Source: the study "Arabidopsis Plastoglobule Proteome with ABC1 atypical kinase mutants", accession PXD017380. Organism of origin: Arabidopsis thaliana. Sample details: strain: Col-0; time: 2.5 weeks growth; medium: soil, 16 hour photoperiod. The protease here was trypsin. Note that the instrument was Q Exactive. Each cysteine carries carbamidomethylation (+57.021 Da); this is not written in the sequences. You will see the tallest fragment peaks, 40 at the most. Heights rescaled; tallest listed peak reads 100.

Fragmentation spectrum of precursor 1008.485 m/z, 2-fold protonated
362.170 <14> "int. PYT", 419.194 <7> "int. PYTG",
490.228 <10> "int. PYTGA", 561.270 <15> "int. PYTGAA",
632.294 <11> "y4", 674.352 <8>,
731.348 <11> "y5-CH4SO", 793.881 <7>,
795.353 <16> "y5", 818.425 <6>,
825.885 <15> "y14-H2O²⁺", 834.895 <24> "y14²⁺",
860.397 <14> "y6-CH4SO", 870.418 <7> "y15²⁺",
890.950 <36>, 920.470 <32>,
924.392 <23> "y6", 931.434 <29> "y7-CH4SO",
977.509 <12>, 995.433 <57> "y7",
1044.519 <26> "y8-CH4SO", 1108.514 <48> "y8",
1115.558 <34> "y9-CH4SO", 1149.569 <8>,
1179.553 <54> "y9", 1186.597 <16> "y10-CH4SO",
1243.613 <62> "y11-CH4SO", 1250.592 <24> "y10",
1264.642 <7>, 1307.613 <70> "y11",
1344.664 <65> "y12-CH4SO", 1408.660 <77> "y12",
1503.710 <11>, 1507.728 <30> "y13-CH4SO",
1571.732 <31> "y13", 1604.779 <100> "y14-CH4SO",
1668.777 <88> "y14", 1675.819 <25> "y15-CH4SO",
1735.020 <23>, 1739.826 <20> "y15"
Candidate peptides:
1. YLAPYTGAALAEYFM[Oxidation]YR 0.99
Calculated mass: 2014.9499 Da; Matched intensity: 87%; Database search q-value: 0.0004; Source protein: ATP synthase subunit alpha, chloroplastic (atpA, P56757); Residues: 237-253; Neutral mass: 2014.955 Da